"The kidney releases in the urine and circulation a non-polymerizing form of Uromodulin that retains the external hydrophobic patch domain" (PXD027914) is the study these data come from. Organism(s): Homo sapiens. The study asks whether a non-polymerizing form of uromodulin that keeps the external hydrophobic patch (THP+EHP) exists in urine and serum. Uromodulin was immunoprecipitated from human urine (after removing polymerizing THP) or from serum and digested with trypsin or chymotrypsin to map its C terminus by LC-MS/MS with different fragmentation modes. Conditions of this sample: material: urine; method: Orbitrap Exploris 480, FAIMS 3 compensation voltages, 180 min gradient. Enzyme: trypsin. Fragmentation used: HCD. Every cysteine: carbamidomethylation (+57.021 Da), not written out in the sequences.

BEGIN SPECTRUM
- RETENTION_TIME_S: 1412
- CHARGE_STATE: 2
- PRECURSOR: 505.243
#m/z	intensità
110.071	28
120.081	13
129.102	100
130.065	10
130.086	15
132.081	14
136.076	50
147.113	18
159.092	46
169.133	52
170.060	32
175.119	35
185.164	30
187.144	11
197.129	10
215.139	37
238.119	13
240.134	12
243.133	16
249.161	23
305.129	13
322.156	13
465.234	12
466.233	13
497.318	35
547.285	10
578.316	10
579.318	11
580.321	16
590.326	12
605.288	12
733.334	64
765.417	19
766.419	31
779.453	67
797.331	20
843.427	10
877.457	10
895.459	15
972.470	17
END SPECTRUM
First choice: VLGTM[Oxidation]EMGR 25%; alternatively VLGTMEM[Oxidation]GR 10%
Ions assigned, taking the likeliest candidate: 175.119 y1 | 185.164 a2 | 733.334 y7-CH4SO | 797.331 y7